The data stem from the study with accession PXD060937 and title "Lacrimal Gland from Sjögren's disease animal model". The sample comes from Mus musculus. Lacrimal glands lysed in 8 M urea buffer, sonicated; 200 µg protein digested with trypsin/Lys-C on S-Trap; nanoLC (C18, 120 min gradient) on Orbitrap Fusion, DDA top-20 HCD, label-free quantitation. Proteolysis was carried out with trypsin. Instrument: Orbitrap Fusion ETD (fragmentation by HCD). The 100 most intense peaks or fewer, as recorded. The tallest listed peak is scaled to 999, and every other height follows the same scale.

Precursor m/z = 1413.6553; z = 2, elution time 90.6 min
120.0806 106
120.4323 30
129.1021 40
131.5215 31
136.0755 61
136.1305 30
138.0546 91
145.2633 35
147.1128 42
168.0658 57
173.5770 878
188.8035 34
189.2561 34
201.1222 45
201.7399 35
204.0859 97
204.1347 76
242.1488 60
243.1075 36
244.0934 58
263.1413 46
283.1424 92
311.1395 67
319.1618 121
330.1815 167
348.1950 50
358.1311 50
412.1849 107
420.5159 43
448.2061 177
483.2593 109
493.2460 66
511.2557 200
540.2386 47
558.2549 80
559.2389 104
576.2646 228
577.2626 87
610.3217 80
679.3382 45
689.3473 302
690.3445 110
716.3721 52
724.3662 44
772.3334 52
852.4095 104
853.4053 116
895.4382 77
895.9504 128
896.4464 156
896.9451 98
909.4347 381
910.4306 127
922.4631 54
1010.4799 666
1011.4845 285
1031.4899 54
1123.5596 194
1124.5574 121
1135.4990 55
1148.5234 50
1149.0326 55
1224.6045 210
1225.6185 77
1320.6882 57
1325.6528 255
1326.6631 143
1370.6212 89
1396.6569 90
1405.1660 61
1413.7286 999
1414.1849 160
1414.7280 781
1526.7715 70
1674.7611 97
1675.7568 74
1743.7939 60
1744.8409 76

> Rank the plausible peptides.
VTFYVNENGQC[+45.9877]SLTTITGYLQEDGK [almost certain]

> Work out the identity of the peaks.
147.1128 = y1 | 204.1347 = y2 | 319.1618 = y3 | 448.2061 = y4 | 576.2646 = y5 | 689.3473 = y6 | 852.4095 = y7 | 909.4347 = y8 | 1010.4799 = y9 | 1123.5596 = y10 | 1224.6045 = y11 | 1325.6528 = y12 | 1674.7611 = y15 | 201.1222 = b2 | 348.1950 = b3 | 511.2557 = b4 | 610.3217 = b5 | 724.3662 = b6 | 853.4053 = b7 | 129.1021 = y1-H2O | 558.2549 = y5-H2O | 559.2389 = y5-NH3 | 330.1815 = b3-H2O | 493.2460 = b4-H2O | 1135.4990 = b10-NH3 | 483.2593 = a4 | 242.1488 = int(LQ) | 244.0934 = int(NE) | 263.1413 = int(YV) | 283.1424 = int(FY-CO) | 311.1395 = int(FY) | 412.1849 = int(TFY) | 120.0806 = immonium F | 136.0755 = immonium Y | 577.2626 = y5 13C | 690.3445 = y6 13C | 910.4306 = y8 13C | 1011.4845 = y9 13C | 1124.5574 = y10 13C | 1225.6185 = y11 13C | 1326.6631 = y12 13C | 1675.7568 = y15 13C

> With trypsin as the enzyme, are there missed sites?
Missed cleavages: none.

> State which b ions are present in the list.
b2, b3, b4, b5, b6 and b7.

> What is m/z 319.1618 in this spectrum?
The m/z 319.1618 peak is y3, meaning the last 3 residues (DGK), charge 1+.

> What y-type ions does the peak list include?
y1, y2, y3, y4, y5, y6, y7, y8, y9, y10, y11, y12 and y15.